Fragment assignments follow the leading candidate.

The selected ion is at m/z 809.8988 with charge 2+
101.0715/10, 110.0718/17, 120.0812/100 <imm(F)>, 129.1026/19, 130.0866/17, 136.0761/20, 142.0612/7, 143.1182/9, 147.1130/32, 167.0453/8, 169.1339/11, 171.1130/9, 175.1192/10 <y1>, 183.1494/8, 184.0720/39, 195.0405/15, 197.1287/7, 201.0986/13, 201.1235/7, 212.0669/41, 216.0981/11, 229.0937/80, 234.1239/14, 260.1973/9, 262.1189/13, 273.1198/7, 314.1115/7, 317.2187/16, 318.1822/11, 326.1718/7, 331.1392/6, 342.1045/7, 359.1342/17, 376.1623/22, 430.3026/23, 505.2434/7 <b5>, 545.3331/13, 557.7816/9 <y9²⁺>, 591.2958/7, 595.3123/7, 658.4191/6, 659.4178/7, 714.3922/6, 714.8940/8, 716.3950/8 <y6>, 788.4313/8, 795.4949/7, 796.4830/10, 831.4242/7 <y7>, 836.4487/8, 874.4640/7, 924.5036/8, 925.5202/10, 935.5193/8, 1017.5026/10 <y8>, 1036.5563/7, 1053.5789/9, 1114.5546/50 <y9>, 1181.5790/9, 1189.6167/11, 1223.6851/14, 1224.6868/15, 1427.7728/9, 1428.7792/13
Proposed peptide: AATNFPWDIDEALR
Match confidence: 80%
Other contenders: none of these, probability 20%
Measured neutral mass: 1617.783 Da

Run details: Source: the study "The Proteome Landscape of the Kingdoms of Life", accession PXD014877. Recorded for this sample: organism: Gallus gallus; fraction: high-pH fraction 7. Cleaved with trypsin. Peptides were fragmented with HCD and the spectra were recorded on Q Exactive.